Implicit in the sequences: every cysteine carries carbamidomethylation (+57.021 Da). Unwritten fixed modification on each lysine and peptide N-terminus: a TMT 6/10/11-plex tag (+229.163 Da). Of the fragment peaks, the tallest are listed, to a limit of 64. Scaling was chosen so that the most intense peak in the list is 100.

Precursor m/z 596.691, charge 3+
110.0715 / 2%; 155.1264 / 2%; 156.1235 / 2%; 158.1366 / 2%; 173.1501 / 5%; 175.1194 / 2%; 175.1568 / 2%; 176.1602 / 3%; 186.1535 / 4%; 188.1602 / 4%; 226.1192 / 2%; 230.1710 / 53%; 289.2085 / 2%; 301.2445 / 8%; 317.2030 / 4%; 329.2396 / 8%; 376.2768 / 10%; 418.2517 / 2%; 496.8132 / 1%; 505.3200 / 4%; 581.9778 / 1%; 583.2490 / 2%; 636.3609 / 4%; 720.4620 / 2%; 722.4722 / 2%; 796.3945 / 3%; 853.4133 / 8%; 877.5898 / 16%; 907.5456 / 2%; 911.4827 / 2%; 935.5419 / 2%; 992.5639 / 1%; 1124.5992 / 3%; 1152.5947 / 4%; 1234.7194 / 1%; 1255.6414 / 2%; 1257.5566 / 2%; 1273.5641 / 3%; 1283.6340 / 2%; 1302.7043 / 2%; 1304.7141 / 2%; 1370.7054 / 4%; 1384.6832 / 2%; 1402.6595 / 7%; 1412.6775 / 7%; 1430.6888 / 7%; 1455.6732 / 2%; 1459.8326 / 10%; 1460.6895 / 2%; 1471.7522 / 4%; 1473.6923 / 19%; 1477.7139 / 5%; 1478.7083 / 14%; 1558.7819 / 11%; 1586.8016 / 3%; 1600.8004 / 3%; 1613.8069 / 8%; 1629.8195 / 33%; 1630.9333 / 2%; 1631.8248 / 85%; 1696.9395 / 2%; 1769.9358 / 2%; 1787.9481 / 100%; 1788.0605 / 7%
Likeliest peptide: VPQNQN(+0.98)GKSK (confidence 70%)
Ion assignments: 230.1710: whole tag | 301.2445: a1 | 329.2396: b1 | 376.2768: y1 | 496.8132: y5(2+) | 877.5898: y4 | 911.4827: b6 | 1234.7194: y7 | 1459.8326: y9 | 1788.0605: precursor

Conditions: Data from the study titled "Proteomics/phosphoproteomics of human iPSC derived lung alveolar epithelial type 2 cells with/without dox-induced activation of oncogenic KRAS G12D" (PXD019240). Organism of origin: Homo sapiens. The proteins underwent trypsin digestion. Mass spectrometer used: Q Exactive HF-X. Fragment peaks have been charge-reduced to 1+ wherever their charge could be determined.